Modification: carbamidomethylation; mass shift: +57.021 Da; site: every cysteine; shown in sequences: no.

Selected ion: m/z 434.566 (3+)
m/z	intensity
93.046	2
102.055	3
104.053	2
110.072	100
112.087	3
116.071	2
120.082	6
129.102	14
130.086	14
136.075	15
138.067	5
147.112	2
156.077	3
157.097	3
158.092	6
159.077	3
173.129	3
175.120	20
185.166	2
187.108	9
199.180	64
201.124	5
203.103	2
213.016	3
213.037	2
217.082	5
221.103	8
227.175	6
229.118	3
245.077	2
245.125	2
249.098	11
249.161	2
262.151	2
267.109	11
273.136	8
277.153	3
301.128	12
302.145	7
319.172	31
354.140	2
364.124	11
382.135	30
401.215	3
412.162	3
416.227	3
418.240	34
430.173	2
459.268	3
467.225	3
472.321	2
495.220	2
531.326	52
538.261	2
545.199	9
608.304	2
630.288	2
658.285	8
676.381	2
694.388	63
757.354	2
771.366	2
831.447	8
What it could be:
- LIDEHYLVGSR (70%)
- LLDEHYLVGSR (30%)
Measured neutral mass: 1300.676 Da
Labelled peaks, taking the likeliest candidate: 102.06 is immonium E; 110.07 is immonium H; 112.09 is immonium R-NH3; 129.10 is internal VG-CO; 136.08 is immonium Y; 157.10 is internal VG; 158.09 is y1-NH3; 175.12 is y1; 199.18 is a2; 201.12 is internal ID-CO; 217.08 is internal DE-CO; 227.18 is b2; 229.12 is internal ID; 245.08 is internal DE; 245.13 is y2-NH3; 249.10 is internal EH-H2O; 249.16 is internal YL-CO; 262.15 is y2; 267.11 is internal EH; 273.14 is internal HY-CO; 277.15 is internal YL; 301.13 is internal HY; 302.15 is y3-NH3; 319.17 is y3; 364.12 is internal DEH-H2O; 382.14 is internal DEH; 401.22 is y4-NH3; 412.16 is internal EHY-H2O; 416.23 is y7++; 418.24 is y4; 430.17 is internal EHY; 495.22 is internal IDEH; 531.33 is y5; 538.26 is y9++; 545.20 is internal DEHY; 608.30 is b5; 676.38 is y6-H2O; 694.39 is y6; 771.37 is b6; 831.45 is y7

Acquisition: The sample analysed here came from Microbacterium sp. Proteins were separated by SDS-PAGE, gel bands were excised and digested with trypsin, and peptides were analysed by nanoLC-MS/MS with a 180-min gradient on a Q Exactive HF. Experimental condition: strain: HG3. The enzyme used for digestion was trypsin. The instrument was Q Exactive HF.